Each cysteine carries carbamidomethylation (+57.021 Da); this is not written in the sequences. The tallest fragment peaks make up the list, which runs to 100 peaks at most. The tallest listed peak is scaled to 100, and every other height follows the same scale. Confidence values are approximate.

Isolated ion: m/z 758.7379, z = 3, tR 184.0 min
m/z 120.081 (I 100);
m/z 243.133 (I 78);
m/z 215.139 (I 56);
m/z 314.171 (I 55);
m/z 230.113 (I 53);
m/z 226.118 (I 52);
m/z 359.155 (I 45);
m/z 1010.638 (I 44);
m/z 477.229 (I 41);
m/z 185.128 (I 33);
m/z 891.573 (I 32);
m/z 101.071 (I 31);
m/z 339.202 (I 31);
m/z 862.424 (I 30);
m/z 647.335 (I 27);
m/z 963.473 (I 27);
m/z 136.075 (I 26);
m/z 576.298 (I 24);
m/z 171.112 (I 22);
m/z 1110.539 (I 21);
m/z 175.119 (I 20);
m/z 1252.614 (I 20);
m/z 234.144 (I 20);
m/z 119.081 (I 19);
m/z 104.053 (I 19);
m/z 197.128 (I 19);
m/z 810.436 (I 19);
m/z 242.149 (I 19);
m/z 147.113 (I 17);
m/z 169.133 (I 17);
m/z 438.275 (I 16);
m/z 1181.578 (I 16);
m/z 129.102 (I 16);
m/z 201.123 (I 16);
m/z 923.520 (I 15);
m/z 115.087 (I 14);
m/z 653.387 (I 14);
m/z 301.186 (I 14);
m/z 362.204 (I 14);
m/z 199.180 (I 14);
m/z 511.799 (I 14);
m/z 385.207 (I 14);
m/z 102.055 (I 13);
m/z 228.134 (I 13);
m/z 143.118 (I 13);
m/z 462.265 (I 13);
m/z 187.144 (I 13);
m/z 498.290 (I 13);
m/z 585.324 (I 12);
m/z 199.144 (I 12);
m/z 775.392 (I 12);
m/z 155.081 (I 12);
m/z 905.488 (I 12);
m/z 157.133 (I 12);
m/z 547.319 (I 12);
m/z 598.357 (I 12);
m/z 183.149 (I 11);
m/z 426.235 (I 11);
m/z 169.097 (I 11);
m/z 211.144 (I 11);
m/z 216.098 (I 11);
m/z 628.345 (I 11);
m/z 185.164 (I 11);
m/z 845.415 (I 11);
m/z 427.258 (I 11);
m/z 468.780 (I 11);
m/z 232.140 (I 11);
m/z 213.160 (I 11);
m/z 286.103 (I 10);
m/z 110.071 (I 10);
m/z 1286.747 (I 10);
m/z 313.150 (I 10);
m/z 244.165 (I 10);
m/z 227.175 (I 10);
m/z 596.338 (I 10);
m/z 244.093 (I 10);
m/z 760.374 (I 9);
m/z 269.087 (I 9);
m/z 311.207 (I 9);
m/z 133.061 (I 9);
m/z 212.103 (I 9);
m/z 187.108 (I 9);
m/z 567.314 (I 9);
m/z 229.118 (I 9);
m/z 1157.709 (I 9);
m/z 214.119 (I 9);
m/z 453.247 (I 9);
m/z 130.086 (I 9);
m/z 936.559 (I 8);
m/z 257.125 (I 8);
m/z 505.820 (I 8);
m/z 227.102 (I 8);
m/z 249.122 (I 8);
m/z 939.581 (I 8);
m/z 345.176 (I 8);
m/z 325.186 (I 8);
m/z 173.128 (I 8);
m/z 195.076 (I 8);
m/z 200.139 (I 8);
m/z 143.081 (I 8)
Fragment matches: y1 = 147.113, y2 = 234.144, y3 = 362.204, y4 = 477.229, y5 = 576.298, y6 = 647.335, y7 = 775.392, y8 = 862.424, y9 = 963.473, y10 = 1110.539, y11 = 1181.578, y12 = 1252.614, b2 = 243.133, b3 = 314.171, b4 = 427.258, b5 = 498.290, b6 = 585.324, b8 = 810.436, b9 = 923.520, y1-H2O = 129.102, y1-NH3 = 130.086, y3-NH3 = 345.176, y4-H2O(2+) = 230.113, b6-H2O = 567.314, a2 = 215.139, internal AA-CO = 115.087, internal AA = 143.081, internal VA-CO = 143.118, internal AL-CO = 157.133, internal VA = 171.112, internal AL = 185.128, internal IV-CO = 185.164, internal IV = 213.160, internal SQ = 216.098, internal PQ = 226.118, internal QI = 242.149, internal DQ = 244.093, internal FT = 249.122, internal SPQ = 313.150, internal PQI = 339.202, internal EALA = 385.207, internal SPQI = 426.235, immonium Q = 101.071, immonium E = 102.055, immonium F = 120.081
Rank 1: LEALASPQIVAAFTSQAVDQSK [almost certain]
Molecular formula: C100H164N26O34 | Intensity explained: 59% | Protein: Conserved oligomeric Golgi complex subunit 7 (COG7, P83436) | Position in protein: 184-205 | Species: Homo sapiens | Order not fixed by the main ion series: L1-E2, P7-Q8

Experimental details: Biological source: Homo sapiens. Conditions of this sample: material: prostate tissue (FFPE radical prostatectomy); extract: whole cell protein extract, SAX fractionated; method: Super-SILAC spike-in reference, Q Exactive. Protein digestion was performed with trypsin. Fragmentation type: HCD.